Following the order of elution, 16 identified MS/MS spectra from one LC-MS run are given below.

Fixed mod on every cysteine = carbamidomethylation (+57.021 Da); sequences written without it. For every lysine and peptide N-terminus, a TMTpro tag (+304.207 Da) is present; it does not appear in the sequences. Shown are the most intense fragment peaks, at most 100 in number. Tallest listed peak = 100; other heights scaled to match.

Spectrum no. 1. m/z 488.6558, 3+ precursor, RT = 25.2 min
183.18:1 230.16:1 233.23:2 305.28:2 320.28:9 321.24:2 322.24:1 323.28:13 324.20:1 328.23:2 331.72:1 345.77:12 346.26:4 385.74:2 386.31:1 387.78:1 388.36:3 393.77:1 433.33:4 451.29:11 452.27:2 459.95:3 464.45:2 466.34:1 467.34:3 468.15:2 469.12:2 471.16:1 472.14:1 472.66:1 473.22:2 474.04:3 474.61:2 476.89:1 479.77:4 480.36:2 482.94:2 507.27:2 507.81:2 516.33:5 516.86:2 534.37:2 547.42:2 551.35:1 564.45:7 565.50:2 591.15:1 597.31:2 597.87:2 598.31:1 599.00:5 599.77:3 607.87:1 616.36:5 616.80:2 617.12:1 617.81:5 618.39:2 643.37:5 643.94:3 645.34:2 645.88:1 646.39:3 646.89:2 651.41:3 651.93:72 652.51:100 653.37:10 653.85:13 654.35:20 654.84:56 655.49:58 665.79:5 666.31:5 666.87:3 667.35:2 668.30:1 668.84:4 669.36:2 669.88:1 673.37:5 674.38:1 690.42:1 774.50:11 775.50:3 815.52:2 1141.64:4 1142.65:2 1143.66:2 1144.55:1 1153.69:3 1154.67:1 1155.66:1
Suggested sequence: QTRPILK (0.90)
Intensity explained: 9%; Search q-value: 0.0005; Neutral mass: 1462.946 Da
Ion assignments: b3++ = 345.77 | y1 = 451.29 | y1 isotope = 452.27 | y2 = 564.45 | y2 isotope = 565.50 | b3-NH3 = 673.37 | b3-NH3 isotope = 674.38 | y4 = 774.50 | y4 isotope = 775.50

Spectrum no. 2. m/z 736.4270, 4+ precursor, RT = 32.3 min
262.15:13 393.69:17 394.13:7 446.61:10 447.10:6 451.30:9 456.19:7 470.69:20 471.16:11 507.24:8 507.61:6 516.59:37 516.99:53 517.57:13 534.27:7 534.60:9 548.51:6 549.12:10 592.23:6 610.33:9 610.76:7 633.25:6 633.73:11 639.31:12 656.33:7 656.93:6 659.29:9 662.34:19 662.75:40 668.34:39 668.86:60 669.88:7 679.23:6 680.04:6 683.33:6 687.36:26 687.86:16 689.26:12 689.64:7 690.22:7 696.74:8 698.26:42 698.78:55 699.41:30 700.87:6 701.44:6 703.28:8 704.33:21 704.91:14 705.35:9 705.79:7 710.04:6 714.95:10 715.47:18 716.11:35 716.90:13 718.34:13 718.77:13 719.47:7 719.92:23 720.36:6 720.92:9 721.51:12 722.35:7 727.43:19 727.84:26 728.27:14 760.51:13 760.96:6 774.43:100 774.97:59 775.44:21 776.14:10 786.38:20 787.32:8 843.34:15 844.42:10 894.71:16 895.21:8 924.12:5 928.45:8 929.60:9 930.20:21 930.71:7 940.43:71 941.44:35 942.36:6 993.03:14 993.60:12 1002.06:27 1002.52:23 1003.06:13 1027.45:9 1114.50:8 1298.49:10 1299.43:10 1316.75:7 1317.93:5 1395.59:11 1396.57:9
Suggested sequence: KKPAPLPPSSSPGPPSQDSR (0.99)
Intensity explained: 34%; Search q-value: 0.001; Neutral mass: 2941.679 Da
Ion assignments: y2 = 262.15 | y7++ = 393.69 | y9++ = 470.69 | y5 = 592.23 | b11+++ = 668.86 | y6 = 689.26 | y14++ = 698.78 | b6++ = 774.43 | y7 = 786.38 | y7 isotope = 787.32 | y8 = 843.34 | y8 isotope = 844.42 | b18+++ = 894.71 | y9 = 940.43 | y9 isotope = 941.44 | b11++ = 1002.06 | y10 = 1027.45 | y11 = 1114.50 | y13 = 1298.49 | y13 isotope = 1299.43 | y14 = 1395.59 | y14 isotope = 1396.57

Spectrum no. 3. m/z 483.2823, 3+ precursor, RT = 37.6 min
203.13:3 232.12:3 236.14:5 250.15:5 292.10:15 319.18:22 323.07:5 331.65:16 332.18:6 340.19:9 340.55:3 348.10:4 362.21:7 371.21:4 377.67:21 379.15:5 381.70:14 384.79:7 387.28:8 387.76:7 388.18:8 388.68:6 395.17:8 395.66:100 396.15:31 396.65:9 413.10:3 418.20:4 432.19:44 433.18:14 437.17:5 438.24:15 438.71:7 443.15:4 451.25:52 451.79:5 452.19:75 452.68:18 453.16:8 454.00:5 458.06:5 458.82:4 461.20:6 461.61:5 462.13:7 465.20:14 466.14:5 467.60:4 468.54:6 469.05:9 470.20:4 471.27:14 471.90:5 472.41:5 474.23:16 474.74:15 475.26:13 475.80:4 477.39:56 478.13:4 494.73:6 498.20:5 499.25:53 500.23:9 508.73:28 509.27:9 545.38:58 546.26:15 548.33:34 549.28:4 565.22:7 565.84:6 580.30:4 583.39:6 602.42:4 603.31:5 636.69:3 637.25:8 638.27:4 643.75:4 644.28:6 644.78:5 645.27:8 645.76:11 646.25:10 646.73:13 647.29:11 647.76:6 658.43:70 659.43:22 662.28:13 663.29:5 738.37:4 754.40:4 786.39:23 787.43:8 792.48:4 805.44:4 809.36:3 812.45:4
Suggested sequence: GHYQLLLSGR (0.99)
Intensity explained: 51%; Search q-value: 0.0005; Neutral mass: 1446.825 Da
Ion assignments: y2 = 232.12 | y3 = 319.18 | b3++ = 331.65 | b1 = 362.21 | b4++ = 395.66 | y4 = 432.19 | y4 isotope = 433.18 | b5++ = 452.19 | a2 = 471.27 | prec-H2O+++ = 477.39 | b2 = 499.25 | b2 isotope = 500.23 | b6++ = 508.73 | y5 = 545.38 | y5 isotope = 546.26 | y6 = 658.43 | y6 isotope = 659.43 | b3 = 662.28 | b3 isotope = 663.29 | y7 = 786.39 | y7 isotope = 787.43

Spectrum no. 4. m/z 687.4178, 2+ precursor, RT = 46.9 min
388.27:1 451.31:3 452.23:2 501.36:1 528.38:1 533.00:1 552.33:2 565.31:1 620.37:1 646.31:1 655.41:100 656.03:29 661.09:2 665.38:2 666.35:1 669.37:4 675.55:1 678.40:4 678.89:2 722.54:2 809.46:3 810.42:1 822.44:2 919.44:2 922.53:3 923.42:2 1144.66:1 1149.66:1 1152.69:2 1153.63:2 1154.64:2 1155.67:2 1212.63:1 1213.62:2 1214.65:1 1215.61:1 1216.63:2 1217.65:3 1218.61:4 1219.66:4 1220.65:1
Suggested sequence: M(+15.99)LSGLTK (0.85) or other (0.15)
Intensity explained: 10%; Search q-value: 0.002; Neutral mass: 1372.821 Da
Ion assignments: y1 = 451.31 | y2 = 552.33 | y3 = 665.38 | prec-H2O++ = 678.40 | y5 = 809.46 | y5 isotope = 810.42 | b5 = 822.44 | y6 = 922.53

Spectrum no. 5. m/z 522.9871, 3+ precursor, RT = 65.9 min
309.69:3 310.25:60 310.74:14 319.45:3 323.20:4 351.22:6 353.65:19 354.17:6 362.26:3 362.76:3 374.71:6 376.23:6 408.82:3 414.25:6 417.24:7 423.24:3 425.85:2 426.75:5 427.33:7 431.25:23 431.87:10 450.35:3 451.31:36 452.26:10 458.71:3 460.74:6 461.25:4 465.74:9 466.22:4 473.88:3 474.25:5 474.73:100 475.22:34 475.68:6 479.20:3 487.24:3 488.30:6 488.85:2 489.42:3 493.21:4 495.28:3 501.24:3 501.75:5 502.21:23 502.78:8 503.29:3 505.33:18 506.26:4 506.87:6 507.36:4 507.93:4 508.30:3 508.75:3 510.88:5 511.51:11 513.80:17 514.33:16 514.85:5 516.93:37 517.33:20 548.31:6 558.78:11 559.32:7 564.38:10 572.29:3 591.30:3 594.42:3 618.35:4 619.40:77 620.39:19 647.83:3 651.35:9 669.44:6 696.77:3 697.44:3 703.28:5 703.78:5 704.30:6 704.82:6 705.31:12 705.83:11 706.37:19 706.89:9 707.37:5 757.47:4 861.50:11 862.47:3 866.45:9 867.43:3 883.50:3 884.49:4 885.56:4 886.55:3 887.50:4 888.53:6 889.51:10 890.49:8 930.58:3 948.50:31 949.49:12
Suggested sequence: AFAGPLSPAK (0.98)
Intensity explained: 51%; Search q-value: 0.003; Neutral mass: 1565.939 Da
Ion assignments: y3++ = 310.25 | b1 = 376.23 | b6++ = 431.25 | y1 = 451.31 | y1 isotope = 452.26 | b7-H2O++ = 465.74 | b7++ = 474.73 | a2 = 495.28 | b2-H2O or y2-NH3 = 505.33 | y8-H2O++ = 513.80 | prec-H2O+++ = 516.93 | b9++ = 558.78 | b3 = 594.42 | y3 = 619.40 | y3 isotope = 620.39 | b4 = 651.35 | y4 = 706.37 | b6 = 861.50 | b6 isotope = 862.47 | b7 = 948.50 | b7 isotope = 949.49

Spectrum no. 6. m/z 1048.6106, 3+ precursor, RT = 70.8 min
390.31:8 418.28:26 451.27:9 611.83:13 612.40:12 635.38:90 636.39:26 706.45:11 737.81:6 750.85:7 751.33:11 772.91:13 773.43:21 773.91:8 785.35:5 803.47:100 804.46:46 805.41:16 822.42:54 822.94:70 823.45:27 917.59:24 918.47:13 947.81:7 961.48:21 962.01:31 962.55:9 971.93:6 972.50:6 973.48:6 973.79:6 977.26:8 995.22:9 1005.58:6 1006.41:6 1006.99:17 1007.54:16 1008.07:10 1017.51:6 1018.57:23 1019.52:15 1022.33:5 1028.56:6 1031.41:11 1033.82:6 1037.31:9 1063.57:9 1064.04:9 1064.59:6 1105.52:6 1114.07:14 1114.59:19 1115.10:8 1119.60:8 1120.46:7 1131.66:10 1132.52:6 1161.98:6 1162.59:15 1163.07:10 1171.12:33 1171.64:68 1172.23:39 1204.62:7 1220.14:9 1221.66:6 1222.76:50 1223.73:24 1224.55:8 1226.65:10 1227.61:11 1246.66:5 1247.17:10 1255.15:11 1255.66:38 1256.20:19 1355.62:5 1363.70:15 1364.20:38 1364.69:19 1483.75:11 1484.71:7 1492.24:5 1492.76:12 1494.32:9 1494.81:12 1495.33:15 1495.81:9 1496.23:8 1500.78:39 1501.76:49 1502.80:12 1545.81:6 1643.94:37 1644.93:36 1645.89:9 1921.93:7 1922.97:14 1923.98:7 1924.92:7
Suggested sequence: LPTSSKPPGAVPSNALTNPAPSK (0.99)
Intensity explained: 56%; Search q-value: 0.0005; Neutral mass: 3142.810 Da
Ion assignments: a1 = 390.31 | b1 = 418.28 | y1 = 451.27 | b6++ = 611.83 | y3 = 635.38 | y3 isotope = 636.39 | y4 = 706.45 | y12++ = 751.33 | b10++ = 772.91 | y5 = 803.47 | y5 isotope = 804.46 | b11++ = 822.94 | y6 = 917.59 | y6 isotope = 918.47 | y17++ = 962.01 | b15++ = 1006.99 | y7 = 1018.57 | y7 isotope = 1019.52 | b16++ = 1064.04 | b17++ = 1114.07 | y8 = 1131.66 | y8 isotope = 1132.52 | b18++ = 1171.64 | b19++ = 1220.14 | y19++ = 1221.66 | b6 = 1222.76 | b6 isotope = 1223.73 | b20++ = 1255.66 | y20-NH3++ or y20-H2O++ = 1256.20 | y22++ = 1364.20 | y12-NH3 = 1483.75 | y12-NH3 isotope = 1484.71 | y12 = 1500.78 | b11 = 1643.94 | b11 isotope = 1644.93 | y17 = 1921.93

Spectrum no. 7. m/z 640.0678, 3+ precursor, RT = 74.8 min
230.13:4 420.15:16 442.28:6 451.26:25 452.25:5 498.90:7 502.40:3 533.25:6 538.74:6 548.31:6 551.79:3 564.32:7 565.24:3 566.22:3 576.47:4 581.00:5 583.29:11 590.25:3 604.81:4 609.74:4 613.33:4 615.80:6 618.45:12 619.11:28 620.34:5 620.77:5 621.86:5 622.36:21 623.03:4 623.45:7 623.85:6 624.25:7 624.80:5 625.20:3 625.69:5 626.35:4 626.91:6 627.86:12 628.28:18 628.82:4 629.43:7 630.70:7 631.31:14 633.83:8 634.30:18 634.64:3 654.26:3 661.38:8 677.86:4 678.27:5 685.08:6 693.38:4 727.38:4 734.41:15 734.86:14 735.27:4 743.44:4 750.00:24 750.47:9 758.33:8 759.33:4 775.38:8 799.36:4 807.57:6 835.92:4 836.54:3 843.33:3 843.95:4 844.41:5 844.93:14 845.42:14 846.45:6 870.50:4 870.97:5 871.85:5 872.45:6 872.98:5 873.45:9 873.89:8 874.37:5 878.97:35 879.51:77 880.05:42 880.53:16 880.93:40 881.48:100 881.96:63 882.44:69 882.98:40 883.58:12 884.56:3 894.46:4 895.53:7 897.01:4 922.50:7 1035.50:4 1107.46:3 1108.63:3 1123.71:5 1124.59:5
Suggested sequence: DLQNFLKK (0.90)
Intensity explained: 12%; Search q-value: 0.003; Neutral mass: 1917.182 Da
Ion assignments: b1 = 420.15 | y1 = 451.26 | y1 isotope = 452.25 | b2 = 533.25 | prec-H2O+++ = 634.30 | b3 = 661.38 | b7++ = 734.41 | y7++ = 750.00 | b4 = 775.38 | b5 = 922.50 | b6 = 1035.50

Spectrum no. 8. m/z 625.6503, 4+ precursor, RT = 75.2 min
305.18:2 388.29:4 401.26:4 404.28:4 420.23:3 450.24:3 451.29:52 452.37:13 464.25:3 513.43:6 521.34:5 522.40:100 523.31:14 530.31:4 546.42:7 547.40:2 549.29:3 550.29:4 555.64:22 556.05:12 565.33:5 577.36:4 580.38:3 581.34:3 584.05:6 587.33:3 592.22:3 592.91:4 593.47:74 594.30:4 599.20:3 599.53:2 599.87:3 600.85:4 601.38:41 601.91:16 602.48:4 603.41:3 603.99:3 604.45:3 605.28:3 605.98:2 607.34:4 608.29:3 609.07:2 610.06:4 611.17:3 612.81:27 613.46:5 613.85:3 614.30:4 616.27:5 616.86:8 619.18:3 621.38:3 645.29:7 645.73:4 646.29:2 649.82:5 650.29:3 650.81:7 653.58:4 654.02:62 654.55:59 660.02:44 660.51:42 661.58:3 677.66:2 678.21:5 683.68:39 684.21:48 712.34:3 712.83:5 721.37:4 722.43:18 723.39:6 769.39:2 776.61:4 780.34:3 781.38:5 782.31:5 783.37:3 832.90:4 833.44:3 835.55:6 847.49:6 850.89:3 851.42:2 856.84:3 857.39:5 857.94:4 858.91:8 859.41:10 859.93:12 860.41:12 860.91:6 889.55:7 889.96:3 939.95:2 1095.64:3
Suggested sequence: DIVHKPGPIVLTVAK (0.99)
Intensity explained: 43%; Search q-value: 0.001; Neutral mass: 2498.572 Da
Ion assignments: b1 = 420.23 | y1 = 451.29 | y1 isotope = 452.37 | y2 = 522.40 | y2 isotope = 523.31 | b10+++ = 555.64 | b11+++ = 593.47 | y9++ or b5++ = 601.38 | b13+++ = 660.02 | b14+++ = 684.21 | y4 = 722.43 | y4 isotope = 723.39 | b4 = 769.39 | y5 = 835.55

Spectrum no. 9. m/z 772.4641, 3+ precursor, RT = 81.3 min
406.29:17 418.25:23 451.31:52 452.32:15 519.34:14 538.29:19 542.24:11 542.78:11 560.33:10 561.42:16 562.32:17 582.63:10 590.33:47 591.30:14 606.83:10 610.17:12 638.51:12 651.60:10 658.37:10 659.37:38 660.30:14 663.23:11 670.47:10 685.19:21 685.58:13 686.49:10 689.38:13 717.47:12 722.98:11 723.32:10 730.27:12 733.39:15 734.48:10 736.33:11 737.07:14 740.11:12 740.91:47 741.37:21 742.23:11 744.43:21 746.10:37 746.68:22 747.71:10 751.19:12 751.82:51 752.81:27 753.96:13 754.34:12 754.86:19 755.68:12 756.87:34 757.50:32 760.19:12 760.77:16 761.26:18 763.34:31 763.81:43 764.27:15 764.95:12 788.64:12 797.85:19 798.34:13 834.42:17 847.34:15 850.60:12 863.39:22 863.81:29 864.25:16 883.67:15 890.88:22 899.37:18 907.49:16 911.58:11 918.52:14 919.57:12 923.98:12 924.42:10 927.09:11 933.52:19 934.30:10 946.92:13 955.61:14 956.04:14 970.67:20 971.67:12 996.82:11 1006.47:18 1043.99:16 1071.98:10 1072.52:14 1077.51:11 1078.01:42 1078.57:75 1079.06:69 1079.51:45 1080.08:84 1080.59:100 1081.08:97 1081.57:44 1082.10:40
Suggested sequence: TLAPTWEELSKK (0.90)
Intensity explained: 10%; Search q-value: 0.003; Neutral mass: 2314.370 Da
Ion assignments: b1 = 406.29 | y1 = 451.31 | y1 isotope = 452.32 | b2 = 519.34 | b3 = 590.33 | b3 isotope = 591.30 | y2 = 883.67 | y11++ = 955.61 | y3 = 970.67 | y3 isotope = 971.67

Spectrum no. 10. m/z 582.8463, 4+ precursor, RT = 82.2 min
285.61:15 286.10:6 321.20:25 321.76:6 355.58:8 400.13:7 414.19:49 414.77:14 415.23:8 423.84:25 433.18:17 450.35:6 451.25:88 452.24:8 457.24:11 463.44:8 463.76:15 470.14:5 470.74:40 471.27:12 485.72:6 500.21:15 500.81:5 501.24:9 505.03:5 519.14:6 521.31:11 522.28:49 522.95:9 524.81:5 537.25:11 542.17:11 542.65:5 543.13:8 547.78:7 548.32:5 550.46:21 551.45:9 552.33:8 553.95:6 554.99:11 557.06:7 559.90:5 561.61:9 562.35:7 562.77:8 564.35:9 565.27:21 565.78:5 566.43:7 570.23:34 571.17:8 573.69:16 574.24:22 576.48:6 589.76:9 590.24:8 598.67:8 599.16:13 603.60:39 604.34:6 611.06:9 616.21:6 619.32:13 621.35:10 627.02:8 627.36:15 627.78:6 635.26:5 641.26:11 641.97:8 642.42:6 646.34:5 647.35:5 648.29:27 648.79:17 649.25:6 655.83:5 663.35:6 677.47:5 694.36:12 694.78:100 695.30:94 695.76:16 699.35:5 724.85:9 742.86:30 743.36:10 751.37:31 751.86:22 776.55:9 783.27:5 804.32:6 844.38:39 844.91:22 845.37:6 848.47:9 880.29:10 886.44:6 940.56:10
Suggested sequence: QHAWLPLTIEIKDR (0.98)
Intensity explained: 26%; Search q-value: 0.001; Neutral mass: 2327.356 Da
Ion assignments: b3++ = 321.20 | b4++ = 414.19 | b1 = 433.18 | b5++ = 470.74 | b2 = 570.23 | b2 isotope = 571.17 | y7++ = 589.76 | b3 = 641.26 | y9++ = 694.78 | y10++ = 751.37 | y11++ = 844.38 | y12++ = 880.29 | b5 = 940.56

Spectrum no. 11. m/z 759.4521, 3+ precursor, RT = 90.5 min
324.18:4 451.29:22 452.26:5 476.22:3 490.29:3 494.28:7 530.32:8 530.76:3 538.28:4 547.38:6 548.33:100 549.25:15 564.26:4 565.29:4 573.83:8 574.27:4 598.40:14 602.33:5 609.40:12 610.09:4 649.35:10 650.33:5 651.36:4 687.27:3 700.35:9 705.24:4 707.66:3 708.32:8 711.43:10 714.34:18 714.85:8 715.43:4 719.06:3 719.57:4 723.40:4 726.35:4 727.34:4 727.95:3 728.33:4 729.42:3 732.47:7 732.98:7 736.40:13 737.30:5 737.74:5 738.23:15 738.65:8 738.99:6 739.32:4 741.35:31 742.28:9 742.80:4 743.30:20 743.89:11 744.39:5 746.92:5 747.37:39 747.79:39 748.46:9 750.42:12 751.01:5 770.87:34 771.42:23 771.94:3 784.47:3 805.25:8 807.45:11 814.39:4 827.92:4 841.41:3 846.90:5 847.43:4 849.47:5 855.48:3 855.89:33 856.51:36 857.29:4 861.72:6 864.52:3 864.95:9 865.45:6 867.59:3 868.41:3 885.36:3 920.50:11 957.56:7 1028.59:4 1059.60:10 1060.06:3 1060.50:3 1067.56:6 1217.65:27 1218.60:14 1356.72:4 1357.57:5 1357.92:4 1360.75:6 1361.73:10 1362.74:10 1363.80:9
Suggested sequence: LLASQGSQGAPLLSTPK (0.90)
Intensity explained: 34%; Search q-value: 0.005; Neutral mass: 2275.334 Da
Ion assignments: y1 = 451.29 | y1 isotope = 452.26 | y2 = 548.33 | y2 isotope = 549.25 | b3 = 602.33 | b10++ = 609.40 | y3 = 649.35 | y3 isotope = 650.33 | b12++ = 714.34 | y4 = 736.40 | y4 isotope = 737.30 | b13++ = 770.87 | y5 = 849.47 | b15-H2O++ = 855.89 | y7 = 1059.60 | b10 = 1217.65 | b10 isotope = 1218.60

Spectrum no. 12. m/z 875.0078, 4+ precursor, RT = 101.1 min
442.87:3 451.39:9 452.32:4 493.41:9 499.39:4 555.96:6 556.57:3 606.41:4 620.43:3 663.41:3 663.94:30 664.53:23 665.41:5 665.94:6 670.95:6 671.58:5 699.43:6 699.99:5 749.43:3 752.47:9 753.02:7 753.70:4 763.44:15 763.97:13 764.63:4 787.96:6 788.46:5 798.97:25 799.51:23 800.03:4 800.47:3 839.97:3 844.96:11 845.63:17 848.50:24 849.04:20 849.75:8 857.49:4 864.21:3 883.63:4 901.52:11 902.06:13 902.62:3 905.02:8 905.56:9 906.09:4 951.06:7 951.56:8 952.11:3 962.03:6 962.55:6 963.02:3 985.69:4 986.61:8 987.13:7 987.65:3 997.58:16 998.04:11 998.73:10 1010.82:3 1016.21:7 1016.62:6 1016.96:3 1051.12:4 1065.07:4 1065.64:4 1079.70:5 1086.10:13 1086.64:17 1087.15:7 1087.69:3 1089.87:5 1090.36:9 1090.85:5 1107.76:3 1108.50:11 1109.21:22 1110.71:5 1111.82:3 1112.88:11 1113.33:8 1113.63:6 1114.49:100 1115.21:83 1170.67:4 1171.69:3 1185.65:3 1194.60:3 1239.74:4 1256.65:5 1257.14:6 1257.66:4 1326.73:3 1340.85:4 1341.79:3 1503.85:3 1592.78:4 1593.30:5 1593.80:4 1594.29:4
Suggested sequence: FKTPEDAQAVINAYTEINKK (0.99)
Intensity explained: 26%; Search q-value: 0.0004; Neutral mass: 3496.002 Da
Ion assignments: y1 = 451.39 | b3++ = 493.41 | b6++ = 663.94 | y7++ = 752.47 | b8++ = 763.44 | b9++ = 798.97 | y9++ = 844.96 | b10++ = 848.50 | y2 = 883.63 | y10++ = 901.52 | b11++ = 905.02 | y11++ = 951.56 | b3 = 985.69 | y12++ = 986.61 | y3 or b13++ = 997.58 | y14++ = 1086.10 | y4 = 1110.71 | y4 isotope = 1111.82 | y5 = 1239.74 | b6 = 1326.73 | y6 = 1340.85 | y6 isotope = 1341.79 | y7 = 1503.85

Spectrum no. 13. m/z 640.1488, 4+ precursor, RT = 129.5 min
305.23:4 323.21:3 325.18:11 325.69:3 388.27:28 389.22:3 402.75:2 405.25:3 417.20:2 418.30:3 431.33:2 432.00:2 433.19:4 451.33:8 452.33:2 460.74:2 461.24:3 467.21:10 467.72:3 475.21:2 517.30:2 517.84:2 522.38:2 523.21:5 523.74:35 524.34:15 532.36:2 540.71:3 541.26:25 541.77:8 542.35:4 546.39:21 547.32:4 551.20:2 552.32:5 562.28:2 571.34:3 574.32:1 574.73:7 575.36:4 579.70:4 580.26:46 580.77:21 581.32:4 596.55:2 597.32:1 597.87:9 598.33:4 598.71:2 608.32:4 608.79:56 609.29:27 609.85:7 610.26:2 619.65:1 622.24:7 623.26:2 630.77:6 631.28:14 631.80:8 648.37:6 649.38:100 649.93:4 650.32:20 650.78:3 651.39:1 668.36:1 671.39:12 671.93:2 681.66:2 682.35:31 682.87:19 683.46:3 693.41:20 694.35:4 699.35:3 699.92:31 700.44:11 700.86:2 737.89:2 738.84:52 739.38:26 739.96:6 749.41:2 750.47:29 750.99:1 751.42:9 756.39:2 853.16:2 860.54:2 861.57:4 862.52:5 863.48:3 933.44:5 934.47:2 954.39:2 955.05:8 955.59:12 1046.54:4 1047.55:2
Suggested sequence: AVSELELLGFIKPTK (0.99)
Intensity explained: 47%; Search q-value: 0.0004; Neutral mass: 2556.566 Da
Ion assignments: y3++ = 325.18 | y1 = 451.33 | y1 isotope = 452.33 | y7+++ or b6++ = 467.21 | b7++ = 523.74 | y2 = 552.32 | b3 = 562.28 | b8++ = 580.26 | y5++ = 597.87 | b9++ = 608.79 | y3 = 649.38 | y6++ = 671.39 | b10++ = 682.35 | y7++ = 699.92 | b11++ = 738.84 | b6 = 933.44 | b6 isotope = 934.47 | b12++ = 955.59 | b7 = 1046.54 | b7 isotope = 1047.55

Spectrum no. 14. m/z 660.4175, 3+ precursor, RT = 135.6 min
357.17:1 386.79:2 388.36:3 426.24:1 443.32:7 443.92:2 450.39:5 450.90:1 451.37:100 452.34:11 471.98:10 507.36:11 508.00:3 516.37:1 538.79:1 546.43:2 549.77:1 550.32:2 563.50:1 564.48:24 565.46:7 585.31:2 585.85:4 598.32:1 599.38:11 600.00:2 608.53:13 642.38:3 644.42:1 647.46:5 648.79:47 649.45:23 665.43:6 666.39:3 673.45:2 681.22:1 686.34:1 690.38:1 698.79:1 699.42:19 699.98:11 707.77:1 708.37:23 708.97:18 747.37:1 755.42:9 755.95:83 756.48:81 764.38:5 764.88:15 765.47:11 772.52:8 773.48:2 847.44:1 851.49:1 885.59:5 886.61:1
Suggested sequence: ALLAVIGADSVTLK (0.99)
Intensity explained: 66%; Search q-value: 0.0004; Neutral mass: 1978.231 Da
Ion assignments: y1 = 451.37 | y1 isotope = 452.34 | b7++ = 471.98 | b8++ = 507.36 | y2-H2O = 546.43 | y2 = 564.48 | y2 isotope = 565.46 | b10-H2O++ = 599.38 | b10++ = 608.53 | y3-H2O = 647.46 | b11-H2O++ = 648.79 | y3 = 665.43 | y3 isotope = 666.39 | b12-H2O++ = 699.42 | b12++ = 708.37 | b13-H2O++ = 755.95 | y4 = 764.38 | b13++ = 764.88 | b5 = 772.52 | b5 isotope = 773.48 | b6 = 885.59 | b6 isotope = 886.61

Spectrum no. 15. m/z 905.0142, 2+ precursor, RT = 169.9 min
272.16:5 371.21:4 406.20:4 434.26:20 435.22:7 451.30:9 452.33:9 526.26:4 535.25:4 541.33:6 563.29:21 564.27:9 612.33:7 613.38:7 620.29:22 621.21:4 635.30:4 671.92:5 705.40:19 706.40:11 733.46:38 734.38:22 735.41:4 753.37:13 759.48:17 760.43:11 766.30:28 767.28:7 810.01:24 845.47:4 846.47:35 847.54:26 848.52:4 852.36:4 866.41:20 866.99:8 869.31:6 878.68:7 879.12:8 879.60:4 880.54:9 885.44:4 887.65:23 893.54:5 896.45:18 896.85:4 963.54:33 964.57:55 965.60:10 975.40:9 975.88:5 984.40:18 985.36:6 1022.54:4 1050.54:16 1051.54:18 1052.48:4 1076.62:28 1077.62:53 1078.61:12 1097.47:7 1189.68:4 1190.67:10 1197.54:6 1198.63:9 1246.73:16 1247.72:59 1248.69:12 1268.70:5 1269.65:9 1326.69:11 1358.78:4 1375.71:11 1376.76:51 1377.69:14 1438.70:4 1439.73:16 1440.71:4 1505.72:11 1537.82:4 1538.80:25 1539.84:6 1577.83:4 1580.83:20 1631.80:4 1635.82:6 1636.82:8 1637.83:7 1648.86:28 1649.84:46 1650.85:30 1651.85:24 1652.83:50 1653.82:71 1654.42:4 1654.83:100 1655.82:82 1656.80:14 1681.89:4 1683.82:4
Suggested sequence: EEGILGFFAGLVPR (0.99)
Intensity explained: 24%; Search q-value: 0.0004; Neutral mass: 1808.014 Da
Ion assignments: y2 = 272.16 | y3 = 371.21 | a1 = 406.20 | b1 = 434.26 | b1 isotope = 435.22 | a2 = 535.25 | y5 = 541.33 | b2 = 563.29 | b2 isotope = 564.27 | y6 = 612.33 | b3 = 620.29 | b3 isotope = 621.21 | a4 = 705.40 | b4 = 733.46 | b4 isotope = 734.38 | y7 = 759.48 | b5 = 846.47 | b6-H2O = 885.44 | y9 = 963.54 | a7 = 1022.54 | b7 = 1050.54 | y10 = 1076.62 | y11 = 1189.68 | b8 = 1197.54 | y12 = 1246.73 | b9 = 1268.70 | y13-NH3 = 1358.78 | y13 = 1375.71 | b11 = 1438.70 | b12 = 1537.82

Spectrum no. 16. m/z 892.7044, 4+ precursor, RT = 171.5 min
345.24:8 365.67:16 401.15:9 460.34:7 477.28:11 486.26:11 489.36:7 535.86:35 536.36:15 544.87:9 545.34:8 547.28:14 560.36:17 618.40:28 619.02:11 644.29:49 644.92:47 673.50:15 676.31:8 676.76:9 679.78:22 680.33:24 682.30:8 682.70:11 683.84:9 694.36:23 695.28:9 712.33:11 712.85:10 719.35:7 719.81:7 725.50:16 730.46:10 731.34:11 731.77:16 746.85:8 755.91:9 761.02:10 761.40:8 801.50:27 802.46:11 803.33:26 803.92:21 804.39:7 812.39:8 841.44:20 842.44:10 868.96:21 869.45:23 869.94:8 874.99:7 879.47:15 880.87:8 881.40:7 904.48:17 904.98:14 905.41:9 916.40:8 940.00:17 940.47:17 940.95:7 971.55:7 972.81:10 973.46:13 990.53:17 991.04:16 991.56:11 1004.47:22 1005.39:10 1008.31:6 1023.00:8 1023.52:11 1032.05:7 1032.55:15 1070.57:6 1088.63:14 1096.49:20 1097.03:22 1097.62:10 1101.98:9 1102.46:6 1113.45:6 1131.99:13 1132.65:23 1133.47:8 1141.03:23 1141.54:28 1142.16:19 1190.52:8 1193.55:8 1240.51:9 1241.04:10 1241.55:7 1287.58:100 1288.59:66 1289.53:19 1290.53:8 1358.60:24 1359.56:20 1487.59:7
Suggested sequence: ALALGASTVM(+15.99)MGSLLAATTEAPGEYFFSDGIR (0.85) or ALALGASTVMM(+15.99)GSLLAATTEAPGEYFFSDGIR (0.15)
Same sequence; the site is what is uncertain.
Intensity explained: 44%; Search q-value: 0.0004; Neutral mass: 3566.788 Da
Ion assignments (top candidate): y3 = 345.24 | y4 = 460.34 | b2 = 489.36 | y5 = 547.28 | b3 = 560.36 | y11++ = 644.29 | b4 = 673.50 | y6-H2O = 676.31 | y12++ = 679.78 | y6 = 694.36 | y6 isotope = 695.28 | b5 = 730.46 | b6 = 801.50 | b6 isotope = 802.46 | y7 = 841.44 | y7 isotope = 842.44 | y16++ = 880.87 | b16++ = 904.48 | y17++ = 916.40 | b17++ = 940.47 | b8-H2O = 971.55 | y18++ = 973.46 | b18++ = 990.53 | y8 = 1004.47 | y8 isotope = 1005.39 | b19-H2O++ = 1032.05 | b9-H2O = 1070.57 | b9 = 1088.63 | y21++ = 1101.98 | b21++ = 1141.03 | y10 = 1190.52 | y23++ = 1241.04 | y11 = 1287.58 | y11 isotope = 1288.59 | y12 = 1358.60 | y12 isotope = 1359.56 | y13 = 1487.59

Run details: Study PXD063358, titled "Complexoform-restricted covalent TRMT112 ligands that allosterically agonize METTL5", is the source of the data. Sample from Homo sapiens. Protease: trypsin. Method used for fragmentation: CID. Expect fragment mass errors of up to 0.5 m/z.